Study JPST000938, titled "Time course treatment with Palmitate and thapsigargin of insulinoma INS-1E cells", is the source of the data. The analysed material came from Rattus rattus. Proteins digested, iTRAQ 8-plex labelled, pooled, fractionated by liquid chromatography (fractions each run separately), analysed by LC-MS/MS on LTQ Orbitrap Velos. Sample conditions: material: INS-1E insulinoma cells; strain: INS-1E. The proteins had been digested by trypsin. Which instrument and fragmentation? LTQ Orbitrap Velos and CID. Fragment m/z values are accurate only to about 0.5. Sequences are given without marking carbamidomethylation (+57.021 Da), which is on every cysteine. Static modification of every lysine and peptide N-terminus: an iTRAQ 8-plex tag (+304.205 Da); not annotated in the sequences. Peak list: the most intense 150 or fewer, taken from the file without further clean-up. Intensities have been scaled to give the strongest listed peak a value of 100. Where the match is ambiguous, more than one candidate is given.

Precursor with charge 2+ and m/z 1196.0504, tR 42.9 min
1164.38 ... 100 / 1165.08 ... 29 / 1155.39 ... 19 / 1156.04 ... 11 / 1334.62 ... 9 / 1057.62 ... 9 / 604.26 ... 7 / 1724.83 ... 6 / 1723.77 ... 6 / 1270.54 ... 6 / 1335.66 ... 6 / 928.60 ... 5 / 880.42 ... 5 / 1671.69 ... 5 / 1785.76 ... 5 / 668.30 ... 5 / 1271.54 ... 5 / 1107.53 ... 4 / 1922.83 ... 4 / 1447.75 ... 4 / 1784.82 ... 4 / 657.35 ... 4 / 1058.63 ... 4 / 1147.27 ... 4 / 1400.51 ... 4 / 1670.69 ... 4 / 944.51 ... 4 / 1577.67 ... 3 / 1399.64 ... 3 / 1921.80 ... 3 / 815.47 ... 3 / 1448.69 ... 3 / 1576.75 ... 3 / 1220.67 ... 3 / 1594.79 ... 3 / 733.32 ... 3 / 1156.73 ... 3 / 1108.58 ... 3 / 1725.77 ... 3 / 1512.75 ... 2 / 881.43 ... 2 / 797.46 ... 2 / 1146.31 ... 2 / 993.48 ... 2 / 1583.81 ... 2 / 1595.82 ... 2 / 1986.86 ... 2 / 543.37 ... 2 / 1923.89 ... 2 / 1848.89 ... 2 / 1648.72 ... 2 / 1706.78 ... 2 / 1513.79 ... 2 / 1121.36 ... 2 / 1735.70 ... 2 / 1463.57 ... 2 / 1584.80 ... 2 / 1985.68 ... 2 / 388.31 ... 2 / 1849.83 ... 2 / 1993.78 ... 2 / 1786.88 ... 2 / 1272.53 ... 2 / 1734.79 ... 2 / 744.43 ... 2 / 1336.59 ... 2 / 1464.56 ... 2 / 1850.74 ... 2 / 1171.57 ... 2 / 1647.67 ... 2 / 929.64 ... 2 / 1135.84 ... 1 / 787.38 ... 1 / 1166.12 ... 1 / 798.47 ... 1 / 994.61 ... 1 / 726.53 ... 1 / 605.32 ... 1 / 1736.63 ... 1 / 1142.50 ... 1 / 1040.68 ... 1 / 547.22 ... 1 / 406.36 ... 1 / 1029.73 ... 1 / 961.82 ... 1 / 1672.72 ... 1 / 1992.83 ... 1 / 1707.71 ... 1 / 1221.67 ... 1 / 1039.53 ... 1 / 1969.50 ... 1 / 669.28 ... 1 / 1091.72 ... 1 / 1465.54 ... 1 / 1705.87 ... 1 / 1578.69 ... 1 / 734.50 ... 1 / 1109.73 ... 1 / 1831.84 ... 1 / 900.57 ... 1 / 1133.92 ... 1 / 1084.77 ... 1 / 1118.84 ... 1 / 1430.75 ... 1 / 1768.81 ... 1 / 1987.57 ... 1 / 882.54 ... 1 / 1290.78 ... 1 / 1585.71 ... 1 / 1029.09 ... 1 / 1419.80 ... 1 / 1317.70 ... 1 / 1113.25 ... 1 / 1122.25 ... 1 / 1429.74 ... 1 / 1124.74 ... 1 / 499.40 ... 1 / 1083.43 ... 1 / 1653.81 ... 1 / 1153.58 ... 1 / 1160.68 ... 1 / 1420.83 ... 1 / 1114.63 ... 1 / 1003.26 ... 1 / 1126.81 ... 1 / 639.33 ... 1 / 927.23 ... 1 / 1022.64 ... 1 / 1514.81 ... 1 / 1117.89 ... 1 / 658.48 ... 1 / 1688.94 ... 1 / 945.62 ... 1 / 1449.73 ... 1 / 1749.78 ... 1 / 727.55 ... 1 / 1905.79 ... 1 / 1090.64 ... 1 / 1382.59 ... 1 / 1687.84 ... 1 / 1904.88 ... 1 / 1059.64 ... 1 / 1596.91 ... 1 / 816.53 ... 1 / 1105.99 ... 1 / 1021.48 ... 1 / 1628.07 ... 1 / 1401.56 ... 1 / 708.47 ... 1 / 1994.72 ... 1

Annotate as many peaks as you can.
  668.30 y5
  944.51 y7 +FE
  1334.62 y10 +YNI
  1576.75 y12 +LE
  1848.89 y15 +NSA
  993.48 y16++ +H
  543.37 b2 +TH
  657.35 b3 +N
  815.47 b5 +SA
  928.60 b6 +L
  1057.62 b7 +E
  1220.67 b8 +Y
  1447.75 b10 +NI
  1594.79 b11 +F
  1723.77 b12 +E
  658.48 b3 13C
  669.28 y5 13C
  816.53 b5 13C
  929.64 b6 13C
  945.62 y7 13C
  1058.63 b7 13C
  1221.67 b8 13C
  1335.66 y10 13C
  1448.69 b10 13C
  1595.82 b11 13C
  1724.83 b12 13C
  1849.83 y15 13C

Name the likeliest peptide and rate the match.
- THNSALEYNIFEGM[Oxidation]ECR [0.98]

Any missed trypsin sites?
No, none.

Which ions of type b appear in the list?
b2, b3, b5, b6, b7, b8, b10, b11 and b12.